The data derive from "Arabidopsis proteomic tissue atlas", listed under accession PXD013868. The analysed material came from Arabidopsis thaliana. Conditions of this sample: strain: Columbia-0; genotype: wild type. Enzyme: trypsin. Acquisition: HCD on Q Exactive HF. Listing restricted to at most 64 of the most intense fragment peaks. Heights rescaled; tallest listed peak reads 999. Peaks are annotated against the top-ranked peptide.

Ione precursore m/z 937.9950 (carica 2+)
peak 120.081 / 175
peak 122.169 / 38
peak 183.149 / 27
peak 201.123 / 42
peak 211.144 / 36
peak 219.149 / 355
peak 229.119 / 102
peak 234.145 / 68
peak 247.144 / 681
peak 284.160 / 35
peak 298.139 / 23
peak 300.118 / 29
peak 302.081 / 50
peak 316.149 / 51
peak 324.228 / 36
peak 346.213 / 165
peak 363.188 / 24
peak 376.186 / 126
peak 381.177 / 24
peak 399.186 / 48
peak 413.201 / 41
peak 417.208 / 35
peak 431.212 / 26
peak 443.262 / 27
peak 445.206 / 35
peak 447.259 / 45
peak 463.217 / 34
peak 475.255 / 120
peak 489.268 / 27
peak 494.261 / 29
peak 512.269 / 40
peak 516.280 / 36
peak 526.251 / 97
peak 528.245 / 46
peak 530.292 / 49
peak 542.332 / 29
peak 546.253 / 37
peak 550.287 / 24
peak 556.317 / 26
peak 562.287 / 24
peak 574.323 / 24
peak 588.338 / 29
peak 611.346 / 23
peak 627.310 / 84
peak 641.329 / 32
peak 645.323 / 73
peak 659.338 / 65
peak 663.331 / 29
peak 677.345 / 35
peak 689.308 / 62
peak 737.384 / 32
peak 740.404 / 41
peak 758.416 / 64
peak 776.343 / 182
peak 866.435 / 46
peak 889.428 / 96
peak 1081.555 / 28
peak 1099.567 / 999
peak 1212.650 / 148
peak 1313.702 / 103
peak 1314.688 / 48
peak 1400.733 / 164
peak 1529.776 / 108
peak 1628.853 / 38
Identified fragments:
* 234.145 = y2
* 363.188 = y3
* 526.251 = y4
* 689.308 = y5
* 776.343 = y6
* 889.428 = y7
* 1099.567 = y9
* 550.287 = y9^2
* 1212.650 = y10
* 1313.702 = y11
* 1400.733 = y12
* 1529.776 = y13
* 1628.853 = y14
* 247.144 = b2
* 346.213 = b3
* 475.255 = b4
* 562.287 = b5
* 663.331 = b6
* 1081.555 = y9-18
* 645.323 = b6-18
* 219.149 = a2
* 447.259 = a4
* 183.149 = int LP-28
* 201.123 = int IS
* 211.144 = int LP
* 229.119 = int VE
* 298.139 = int VES-18
* 316.149 = int VES
* 324.228 = int LPI
* 376.186 = int FVE
* 431.212 = int ESTL
* 463.217 = int FVES
* 574.323 = int PIISY
* 737.384 = int PIISYY
* 120.081 = imm. F
Putative peptide: VFVESTLPIISYYESK
Probability correct: 0.99
Other possibilities: none found
PTMs: none; Matched intensity: 79%; Backbone bonds with an ion: 12 of 15; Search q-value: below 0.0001; Measured neutral mass: 1873.975 Da